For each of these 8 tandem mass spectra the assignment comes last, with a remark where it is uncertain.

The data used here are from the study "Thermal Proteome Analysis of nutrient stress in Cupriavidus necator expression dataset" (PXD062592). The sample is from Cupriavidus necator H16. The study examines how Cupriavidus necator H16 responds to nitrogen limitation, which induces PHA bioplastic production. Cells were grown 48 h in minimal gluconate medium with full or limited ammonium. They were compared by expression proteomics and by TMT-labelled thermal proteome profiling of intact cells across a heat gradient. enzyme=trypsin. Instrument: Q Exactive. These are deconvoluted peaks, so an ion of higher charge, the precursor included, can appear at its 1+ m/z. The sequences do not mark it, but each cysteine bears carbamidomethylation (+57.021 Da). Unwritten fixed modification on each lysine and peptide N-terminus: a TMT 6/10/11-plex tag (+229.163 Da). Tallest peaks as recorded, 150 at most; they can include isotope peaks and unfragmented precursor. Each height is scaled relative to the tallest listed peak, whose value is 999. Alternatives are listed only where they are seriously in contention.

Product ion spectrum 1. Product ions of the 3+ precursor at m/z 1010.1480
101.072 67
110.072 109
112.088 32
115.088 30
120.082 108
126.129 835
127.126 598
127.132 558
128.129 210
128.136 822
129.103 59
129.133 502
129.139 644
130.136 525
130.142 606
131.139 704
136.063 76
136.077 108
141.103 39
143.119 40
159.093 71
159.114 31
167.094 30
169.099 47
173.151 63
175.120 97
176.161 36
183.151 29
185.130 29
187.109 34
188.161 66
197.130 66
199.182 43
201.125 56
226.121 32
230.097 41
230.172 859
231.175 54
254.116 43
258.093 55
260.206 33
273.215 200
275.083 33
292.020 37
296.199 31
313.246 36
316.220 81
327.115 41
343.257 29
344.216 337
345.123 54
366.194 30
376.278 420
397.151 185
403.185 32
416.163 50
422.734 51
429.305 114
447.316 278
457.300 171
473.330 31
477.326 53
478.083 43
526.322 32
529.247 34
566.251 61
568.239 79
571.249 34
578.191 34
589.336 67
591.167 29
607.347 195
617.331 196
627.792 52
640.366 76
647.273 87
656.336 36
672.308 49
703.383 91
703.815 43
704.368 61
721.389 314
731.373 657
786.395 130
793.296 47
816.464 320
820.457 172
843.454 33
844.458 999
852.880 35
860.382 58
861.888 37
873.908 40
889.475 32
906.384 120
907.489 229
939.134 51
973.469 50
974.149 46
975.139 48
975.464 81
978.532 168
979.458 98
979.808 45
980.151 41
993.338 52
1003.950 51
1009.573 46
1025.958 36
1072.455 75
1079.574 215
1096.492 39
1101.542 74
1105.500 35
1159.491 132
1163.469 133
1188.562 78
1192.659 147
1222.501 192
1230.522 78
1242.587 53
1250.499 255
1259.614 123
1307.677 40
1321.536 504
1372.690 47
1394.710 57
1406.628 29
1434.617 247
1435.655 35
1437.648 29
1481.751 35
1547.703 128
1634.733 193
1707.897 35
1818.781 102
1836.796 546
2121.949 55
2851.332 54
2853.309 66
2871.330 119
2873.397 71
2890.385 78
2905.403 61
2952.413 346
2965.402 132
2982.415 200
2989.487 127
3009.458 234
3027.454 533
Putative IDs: unidentified

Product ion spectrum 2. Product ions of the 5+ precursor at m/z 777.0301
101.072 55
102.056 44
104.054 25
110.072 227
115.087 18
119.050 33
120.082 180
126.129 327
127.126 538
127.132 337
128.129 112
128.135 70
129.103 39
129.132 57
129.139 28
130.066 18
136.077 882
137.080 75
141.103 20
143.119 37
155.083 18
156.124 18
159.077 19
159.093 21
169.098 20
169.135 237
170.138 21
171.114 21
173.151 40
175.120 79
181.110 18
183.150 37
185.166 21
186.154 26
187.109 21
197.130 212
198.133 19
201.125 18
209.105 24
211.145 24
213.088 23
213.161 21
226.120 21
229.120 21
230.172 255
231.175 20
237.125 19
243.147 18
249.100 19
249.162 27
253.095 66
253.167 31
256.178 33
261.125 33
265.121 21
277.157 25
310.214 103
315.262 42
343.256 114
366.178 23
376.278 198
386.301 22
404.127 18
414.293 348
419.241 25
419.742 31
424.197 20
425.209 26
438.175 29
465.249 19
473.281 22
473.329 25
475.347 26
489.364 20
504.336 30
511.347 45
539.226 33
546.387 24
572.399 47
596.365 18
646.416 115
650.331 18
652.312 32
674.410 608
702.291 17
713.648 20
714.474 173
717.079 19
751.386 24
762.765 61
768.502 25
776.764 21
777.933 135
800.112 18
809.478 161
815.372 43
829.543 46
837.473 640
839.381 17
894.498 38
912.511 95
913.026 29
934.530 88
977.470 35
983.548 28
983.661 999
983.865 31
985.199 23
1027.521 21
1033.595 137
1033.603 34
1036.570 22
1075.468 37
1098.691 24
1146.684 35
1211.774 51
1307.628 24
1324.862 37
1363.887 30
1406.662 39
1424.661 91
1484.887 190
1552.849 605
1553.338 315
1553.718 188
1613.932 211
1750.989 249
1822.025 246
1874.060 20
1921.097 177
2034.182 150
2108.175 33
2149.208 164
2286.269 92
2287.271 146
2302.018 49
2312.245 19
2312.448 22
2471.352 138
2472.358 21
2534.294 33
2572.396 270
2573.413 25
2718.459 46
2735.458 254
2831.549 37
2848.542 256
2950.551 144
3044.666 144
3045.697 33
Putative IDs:
* LAPYYPVLYTGQHDLVAHECILDLRPLQK - near certain
Modifications: only the fixed ones
Taxon: Cupriavidus necator
Identified fragments:
| m/z | ion |
|---|---|
| 101.072 | immonium Q |
| 102.056 | immonium E |
| 110.072 | immonium H |
| 126.129 | tag reporter |
| 127.126 | tag reporter |
| 127.132 | tag reporter |
| 128.129 | tag reporter |
| 128.135 | tag reporter |
| 129.132 | tag reporter |
| 129.139 | tag reporter |
| 136.077 | immonium Y |
| 137.080 | immonium Y isotope |
| 141.103 | int(AP-CO) |
| 143.119 | int(VA-CO) |
| 159.077 | int(TG) |
| 169.098 | int(AP) |
| 169.135 | int(PV-CO) |
| 170.138 | int(PV-CO) isotope |
| 171.114 | int(VA) |
| 181.110 | int(AH-CO) |
| 183.150 | int(PL-CO) |
| 185.166 | int(VL-CO) |
| 197.130 | int(PV) |
| 198.133 | int(PV) isotope |
| 201.125 | int(DL-CO) |
| 209.105 | int(AH) |
| 211.145 | int(PL) |
| 213.161 | int(VL) |
| 229.120 | int(DL) |
| 230.172 | intact tag |
| 231.175 | intact tag isotope |
| 237.125 | int(YT-CO) |
| 249.162 | int(LY-CO) |
| 253.095 | int(HD) |
| 261.125 | int(PY) |
| 265.121 | int(YT) |
| 277.157 | int(LY) |
| 310.214 | int(PVL) |
| 315.262 | a1 |
| 343.256 | b1 |
| 366.178 | int(HDL) |
| 376.278 | y1 |
| 386.301 | a2 |
| 414.293 | b2 |
| 424.197 | int(TGQH) |
| 438.175 | int(GQHD) |
| 465.249 | int(HDLV) |
| 473.281 | int(YPVL) |
| 504.336 | y2 |
| 511.347 | b3 |
| 646.416 | a4 |
| 674.410 | b4 |
| 714.474 | y4 |
| 717.079 | y16+++ |
| 762.765 | y17+++ |
| 809.478 | a5 |
| 837.473 | b5 |
| 934.530 | b6 |
| 983.661 | y6 |
| 1033.595 | b7 |
| 1098.691 | y7 |
| 1146.684 | b8 |
| 1211.774 | y8 |
| 1324.862 | y9 |
| 1484.887 | y10 |
| 1613.932 | y11 |
| 1750.989 | y12 |
| 1822.025 | y13 |
| 1921.097 | y14 |
| 2034.182 | y15 |
| 2149.208 | y16 |
| 2286.269 | y17 |
| 2287.271 | y17 isotope |
| 2471.352 | y19 |
| 2472.358 | y19 isotope |
| 2572.396 | y20 |
| 2573.413 | y20 isotope |
| 2735.458 | y21 |
| 2848.542 | y22 |
| 3044.666 | y24 |

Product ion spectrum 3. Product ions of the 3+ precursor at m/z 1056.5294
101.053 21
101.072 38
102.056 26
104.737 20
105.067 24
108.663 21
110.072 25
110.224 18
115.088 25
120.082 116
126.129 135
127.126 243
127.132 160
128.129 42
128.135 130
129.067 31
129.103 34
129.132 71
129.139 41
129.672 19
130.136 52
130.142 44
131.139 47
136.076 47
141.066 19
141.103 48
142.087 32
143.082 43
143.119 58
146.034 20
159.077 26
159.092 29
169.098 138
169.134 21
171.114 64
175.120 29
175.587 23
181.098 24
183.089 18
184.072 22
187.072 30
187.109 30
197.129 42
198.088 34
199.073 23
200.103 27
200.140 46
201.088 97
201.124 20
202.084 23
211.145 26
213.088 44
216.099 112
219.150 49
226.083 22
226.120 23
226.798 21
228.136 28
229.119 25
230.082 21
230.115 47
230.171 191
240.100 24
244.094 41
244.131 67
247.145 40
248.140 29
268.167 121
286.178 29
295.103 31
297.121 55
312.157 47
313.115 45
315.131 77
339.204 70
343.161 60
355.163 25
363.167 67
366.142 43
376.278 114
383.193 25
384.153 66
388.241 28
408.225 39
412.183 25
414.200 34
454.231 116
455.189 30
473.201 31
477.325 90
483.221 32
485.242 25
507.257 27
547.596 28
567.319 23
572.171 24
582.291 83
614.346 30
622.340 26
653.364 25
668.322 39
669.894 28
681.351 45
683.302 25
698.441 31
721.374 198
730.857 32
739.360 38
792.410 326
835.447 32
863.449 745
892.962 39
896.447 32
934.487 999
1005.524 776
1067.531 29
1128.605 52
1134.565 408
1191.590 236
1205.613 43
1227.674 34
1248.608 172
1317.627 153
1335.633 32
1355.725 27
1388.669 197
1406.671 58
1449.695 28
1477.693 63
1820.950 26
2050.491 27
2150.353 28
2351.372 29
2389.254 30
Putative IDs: no reliable match

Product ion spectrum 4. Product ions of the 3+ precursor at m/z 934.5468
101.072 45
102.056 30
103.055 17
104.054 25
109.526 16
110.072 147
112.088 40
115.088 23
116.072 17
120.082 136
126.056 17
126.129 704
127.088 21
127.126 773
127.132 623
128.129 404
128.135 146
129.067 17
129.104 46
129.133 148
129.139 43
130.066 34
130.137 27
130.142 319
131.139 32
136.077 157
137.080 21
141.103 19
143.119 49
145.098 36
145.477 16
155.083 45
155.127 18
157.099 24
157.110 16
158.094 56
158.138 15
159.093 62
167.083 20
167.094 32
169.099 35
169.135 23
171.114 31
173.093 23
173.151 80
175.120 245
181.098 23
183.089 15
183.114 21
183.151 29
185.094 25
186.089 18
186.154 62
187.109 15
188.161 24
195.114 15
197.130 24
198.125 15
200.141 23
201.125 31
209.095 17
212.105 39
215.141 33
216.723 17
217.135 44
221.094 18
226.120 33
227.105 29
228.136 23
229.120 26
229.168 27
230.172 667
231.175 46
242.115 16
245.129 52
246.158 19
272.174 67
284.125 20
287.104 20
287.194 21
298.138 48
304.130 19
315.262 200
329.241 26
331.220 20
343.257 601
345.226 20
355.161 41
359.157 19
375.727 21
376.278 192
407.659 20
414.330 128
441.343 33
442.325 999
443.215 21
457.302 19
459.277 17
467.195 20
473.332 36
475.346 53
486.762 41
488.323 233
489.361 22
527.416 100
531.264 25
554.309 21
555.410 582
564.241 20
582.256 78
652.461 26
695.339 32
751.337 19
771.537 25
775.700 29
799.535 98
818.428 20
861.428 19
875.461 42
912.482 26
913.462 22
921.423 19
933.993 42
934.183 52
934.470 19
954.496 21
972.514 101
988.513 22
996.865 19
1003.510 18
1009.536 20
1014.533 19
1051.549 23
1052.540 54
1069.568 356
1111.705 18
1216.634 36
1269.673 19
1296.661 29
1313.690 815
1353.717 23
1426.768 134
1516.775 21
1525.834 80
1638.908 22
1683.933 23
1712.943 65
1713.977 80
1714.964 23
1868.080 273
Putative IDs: unknown

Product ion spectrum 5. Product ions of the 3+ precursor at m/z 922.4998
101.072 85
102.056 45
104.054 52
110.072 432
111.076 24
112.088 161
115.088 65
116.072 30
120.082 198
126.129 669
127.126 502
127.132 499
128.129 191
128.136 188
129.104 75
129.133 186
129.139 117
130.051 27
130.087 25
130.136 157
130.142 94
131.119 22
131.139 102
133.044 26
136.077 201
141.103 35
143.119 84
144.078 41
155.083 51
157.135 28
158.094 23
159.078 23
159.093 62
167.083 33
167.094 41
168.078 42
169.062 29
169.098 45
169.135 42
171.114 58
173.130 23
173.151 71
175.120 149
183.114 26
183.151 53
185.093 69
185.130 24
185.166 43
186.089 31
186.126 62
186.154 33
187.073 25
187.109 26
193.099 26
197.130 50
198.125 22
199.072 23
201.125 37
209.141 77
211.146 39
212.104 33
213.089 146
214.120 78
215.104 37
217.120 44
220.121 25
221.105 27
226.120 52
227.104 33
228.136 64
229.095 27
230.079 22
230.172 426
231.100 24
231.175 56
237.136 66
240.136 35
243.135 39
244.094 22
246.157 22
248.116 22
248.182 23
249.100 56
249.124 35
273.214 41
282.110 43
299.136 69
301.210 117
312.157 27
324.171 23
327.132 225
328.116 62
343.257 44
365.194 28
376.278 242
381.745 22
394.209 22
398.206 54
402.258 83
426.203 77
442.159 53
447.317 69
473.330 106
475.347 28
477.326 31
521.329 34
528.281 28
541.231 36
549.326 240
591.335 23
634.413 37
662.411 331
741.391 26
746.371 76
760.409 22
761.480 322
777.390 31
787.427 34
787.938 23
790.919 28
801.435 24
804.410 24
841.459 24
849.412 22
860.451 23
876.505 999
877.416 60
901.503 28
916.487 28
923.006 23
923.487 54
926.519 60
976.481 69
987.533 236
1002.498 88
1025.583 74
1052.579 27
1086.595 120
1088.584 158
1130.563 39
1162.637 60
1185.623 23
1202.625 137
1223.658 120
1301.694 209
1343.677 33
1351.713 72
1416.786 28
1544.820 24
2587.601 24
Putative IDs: unknown

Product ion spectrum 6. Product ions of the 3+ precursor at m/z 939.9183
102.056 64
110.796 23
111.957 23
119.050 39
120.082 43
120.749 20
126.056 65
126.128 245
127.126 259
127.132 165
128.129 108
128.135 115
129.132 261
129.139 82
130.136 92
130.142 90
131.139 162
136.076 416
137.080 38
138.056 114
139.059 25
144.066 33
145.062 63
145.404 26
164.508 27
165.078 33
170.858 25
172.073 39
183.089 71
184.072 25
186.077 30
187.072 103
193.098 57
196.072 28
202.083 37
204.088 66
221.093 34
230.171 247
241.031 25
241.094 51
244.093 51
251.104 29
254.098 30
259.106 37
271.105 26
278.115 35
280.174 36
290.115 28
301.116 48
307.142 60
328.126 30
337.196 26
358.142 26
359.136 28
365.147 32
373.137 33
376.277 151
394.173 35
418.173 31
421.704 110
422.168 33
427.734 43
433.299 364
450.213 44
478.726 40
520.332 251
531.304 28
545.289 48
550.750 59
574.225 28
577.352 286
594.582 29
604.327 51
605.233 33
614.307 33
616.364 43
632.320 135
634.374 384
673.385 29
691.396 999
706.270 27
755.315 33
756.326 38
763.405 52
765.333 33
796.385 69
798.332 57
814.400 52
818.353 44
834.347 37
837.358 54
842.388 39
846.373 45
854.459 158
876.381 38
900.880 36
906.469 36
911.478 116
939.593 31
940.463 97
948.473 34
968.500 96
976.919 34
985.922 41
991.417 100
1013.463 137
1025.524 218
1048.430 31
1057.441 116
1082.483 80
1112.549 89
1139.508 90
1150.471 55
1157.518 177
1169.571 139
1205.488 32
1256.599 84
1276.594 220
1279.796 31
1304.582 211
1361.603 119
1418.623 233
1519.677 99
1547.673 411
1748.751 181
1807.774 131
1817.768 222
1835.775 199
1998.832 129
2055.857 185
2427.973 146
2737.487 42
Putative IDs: no confident match

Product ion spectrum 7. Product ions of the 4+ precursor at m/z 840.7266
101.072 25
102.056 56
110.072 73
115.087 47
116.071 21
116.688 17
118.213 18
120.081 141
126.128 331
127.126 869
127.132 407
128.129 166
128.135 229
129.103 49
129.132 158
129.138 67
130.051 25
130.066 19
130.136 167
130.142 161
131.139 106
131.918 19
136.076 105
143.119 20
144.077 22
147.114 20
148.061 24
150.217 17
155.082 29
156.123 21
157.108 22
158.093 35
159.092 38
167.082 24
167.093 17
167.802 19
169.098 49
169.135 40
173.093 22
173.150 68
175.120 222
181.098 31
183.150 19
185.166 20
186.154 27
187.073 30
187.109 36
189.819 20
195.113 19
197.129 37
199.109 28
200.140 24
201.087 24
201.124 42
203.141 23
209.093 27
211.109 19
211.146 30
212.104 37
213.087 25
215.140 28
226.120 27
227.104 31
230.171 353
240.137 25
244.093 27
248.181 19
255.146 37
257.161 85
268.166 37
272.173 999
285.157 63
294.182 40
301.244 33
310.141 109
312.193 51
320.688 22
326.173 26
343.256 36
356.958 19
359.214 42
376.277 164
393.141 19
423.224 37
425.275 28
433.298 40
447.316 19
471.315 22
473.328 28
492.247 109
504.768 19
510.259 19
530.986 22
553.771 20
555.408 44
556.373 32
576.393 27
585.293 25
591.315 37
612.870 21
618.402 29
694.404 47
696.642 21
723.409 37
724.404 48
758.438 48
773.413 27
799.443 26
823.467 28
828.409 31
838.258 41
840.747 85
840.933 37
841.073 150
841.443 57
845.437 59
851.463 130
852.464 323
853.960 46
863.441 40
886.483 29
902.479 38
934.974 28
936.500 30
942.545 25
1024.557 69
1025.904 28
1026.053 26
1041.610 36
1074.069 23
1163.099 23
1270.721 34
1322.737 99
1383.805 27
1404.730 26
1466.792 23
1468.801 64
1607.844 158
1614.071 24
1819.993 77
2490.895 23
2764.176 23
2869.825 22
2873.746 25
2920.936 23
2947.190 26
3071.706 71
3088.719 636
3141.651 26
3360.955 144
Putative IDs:
* EGGIYKTDNGNVILDVAGLKIDDPR - very likely
Modifications: only the fixed ones
Taxon: Cupriavidus necator
Identified fragments:
| m/z | ion |
|---|---|
| 102.056 | immonium E |
| 126.128 | tag reporter |
| 127.126 | tag reporter |
| 127.132 | tag reporter |
| 128.129 | tag reporter |
| 128.135 | tag reporter |
| 129.132 | tag reporter |
| 129.138 | tag reporter |
| 130.136 | tag reporter |
| 130.142 | tag reporter |
| 131.139 | tag reporter |
| 136.076 | immonium Y |
| 157.108 | y1-H2O |
| 158.093 | y1-NH3 |
| 175.120 | y1 |
| 230.171 | intact tag |
| 255.146 | y2-NH3 |
| 272.173 | y2 |
| 359.214 | b1 |
| 853.960 | b12++ |
| 1024.557 | b15++ |
| 1322.737 | b8 |
| 1607.844 | b11 |
| 1819.993 | b13 |
| 3071.706 | b23-NH3 |
| 3088.719 | b23 |

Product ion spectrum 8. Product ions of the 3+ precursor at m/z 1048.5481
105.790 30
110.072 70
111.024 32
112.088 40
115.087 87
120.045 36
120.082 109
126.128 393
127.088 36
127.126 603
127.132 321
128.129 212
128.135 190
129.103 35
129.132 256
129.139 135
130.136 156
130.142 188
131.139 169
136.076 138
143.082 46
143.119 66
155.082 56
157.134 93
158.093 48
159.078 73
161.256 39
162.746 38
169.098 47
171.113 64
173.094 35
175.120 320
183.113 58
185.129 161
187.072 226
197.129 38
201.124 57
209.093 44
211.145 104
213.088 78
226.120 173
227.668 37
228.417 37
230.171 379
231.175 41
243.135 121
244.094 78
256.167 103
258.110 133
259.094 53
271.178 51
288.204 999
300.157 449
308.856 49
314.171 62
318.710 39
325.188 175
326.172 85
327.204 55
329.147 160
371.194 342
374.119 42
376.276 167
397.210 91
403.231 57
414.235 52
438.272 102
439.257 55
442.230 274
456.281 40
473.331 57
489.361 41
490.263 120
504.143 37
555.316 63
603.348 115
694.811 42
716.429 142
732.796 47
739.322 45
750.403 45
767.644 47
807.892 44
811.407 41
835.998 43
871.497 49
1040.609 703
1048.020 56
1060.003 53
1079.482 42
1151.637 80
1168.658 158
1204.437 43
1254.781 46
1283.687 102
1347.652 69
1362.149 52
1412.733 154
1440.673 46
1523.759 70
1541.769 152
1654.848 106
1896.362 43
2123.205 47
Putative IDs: no reliable match